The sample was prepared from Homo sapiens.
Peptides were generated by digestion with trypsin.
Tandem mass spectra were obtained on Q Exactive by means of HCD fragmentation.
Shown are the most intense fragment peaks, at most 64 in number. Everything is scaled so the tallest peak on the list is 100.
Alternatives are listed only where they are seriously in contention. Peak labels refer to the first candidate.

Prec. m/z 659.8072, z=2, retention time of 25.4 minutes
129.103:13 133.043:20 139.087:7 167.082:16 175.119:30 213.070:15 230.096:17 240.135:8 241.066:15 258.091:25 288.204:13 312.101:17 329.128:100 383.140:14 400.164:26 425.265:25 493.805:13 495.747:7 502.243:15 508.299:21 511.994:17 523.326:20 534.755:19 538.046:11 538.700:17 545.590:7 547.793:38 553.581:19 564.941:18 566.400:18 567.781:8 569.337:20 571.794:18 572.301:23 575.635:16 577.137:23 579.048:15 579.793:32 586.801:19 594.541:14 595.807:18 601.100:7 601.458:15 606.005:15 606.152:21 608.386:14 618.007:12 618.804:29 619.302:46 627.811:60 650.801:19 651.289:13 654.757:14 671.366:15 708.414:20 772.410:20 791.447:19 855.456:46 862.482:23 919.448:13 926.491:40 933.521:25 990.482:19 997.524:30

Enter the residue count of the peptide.
Residues: 11.

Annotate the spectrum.
175.119 -> y1+ +R | 288.204 -> y2+ +L | 425.265 -> y3+ +H | 572.301 -> y4+ +M(ox) | 671.366 -> y5+ +V | 772.410 -> y6+ +T | 919.448 -> y7+ +M(ox) | 990.482 -> y8+ +A | 495.747 -> y8++ | 579.793 -> y10++ +PA | 258.091 -> b2+ +C(cam)P | 329.128 -> b3+ +A | 400.164 -> b4+ +A | 508.299 -> y4-CH4SO+ | 708.414 -> y6-CH4SO+ | 855.456 -> y7-CH4SO+ | 926.491 -> y8-CH4SO+ | 997.524 -> y9-CH4SO+ | 547.793 -> y10-CH4SO++ | 133.043 -> a1+ | 230.096 -> a2+ | 627.811 -> precursor-CH4SO++ | 650.801 -> precursor-H2O++ | 651.289 -> precursor-NH3++ | 240.135 -> internal PAA

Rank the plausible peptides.
1. C(cam)PAAM(ox)TVM(ox)HLR (confidence 99%)

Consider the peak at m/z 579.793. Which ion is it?
The identity of the m/z 579.793 peak is y10++: the last 10 residues (PAAMTVMHLR), charge 2+.

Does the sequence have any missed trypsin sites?
No missed cleavages.

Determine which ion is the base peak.
The ion at m/z 329.128 is b3+, corresponding to the first 3 residues (CPA), charge 1+.